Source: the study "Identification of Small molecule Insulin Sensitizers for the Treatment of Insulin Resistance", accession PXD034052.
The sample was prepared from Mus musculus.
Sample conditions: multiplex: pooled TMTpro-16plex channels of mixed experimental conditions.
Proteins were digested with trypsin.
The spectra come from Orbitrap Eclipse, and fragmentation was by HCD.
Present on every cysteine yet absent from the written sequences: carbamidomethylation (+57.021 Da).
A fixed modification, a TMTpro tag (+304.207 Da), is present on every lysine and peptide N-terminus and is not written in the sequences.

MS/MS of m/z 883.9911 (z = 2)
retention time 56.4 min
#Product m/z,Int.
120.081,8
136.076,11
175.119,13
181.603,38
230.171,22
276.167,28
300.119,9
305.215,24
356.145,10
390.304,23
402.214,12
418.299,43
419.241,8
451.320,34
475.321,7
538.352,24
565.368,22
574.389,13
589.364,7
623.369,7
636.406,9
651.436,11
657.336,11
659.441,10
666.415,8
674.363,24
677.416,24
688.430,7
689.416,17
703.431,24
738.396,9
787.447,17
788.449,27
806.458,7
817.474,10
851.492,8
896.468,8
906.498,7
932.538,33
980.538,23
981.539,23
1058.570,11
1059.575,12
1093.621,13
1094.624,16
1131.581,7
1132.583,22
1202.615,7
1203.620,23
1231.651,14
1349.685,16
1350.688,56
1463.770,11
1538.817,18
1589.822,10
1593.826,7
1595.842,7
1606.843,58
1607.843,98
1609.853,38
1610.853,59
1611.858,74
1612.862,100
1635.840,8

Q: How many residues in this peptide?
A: It contains 13 residues.

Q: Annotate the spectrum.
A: y1 175.119 | y3 419.241 | y6 674.363 | y7 787.447 | y10 1131.581 | y11 1202.615 | y12 1349.685 | b1 418.299 | b2 565.368 | b3 636.406 | b5 851.492 | b6 980.538 | b7 1093.621 | y3-NH3 402.214 | y6-NH3 657.336 | a1 390.304 | imm(F) 120.081 | intact tag 305.215 | b6 isotope 981.539 | b7 isotope 1094.624

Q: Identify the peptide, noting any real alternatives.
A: LFASQEIPASPFR (high)

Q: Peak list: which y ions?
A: y1, y3, y6, y7, y10, y11 and y12.

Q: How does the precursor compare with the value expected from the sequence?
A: With a calculated m/z of 883.9917, the error comes to -0.6 ppm.

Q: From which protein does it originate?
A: Filamin-B (Flnb, Q80X90), residues 824 to 836.

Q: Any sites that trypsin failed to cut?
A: No, none.